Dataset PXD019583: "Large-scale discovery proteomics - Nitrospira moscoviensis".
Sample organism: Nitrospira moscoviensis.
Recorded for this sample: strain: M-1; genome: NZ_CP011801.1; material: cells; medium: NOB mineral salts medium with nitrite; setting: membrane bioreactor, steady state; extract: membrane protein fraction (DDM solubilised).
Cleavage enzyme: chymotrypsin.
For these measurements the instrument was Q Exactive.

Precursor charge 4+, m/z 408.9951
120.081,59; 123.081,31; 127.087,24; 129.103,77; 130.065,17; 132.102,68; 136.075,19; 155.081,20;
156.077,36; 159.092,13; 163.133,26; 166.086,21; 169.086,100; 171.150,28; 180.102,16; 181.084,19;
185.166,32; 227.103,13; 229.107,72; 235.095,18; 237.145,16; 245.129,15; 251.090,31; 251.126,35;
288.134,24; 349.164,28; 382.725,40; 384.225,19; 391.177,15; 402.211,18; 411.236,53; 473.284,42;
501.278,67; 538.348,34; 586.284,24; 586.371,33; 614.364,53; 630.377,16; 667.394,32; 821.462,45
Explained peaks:
156.077 → y1
538.348 → y4
667.394 → y5
382.725 → y6^2
821.462 → y7
411.236 → y7^2
402.211 → b4
501.278 → b5
614.364 → b6
473.284 → a5
586.371 → a6
Best candidate: SGRTVIVVGPELRLH
Confidence: 0.99
Lower-ranked matches: none in contention
Modified residues: none
Elemental formula: C72H125N23O20
Calculated mass: 1631.9471 Da
Matched intensity: 34%
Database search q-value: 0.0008
Protein: DNA-directed RNA polymerase subunit beta' (rpoC, A0A0K2G9J9)
Peptide ends: one end was not made by the enzyme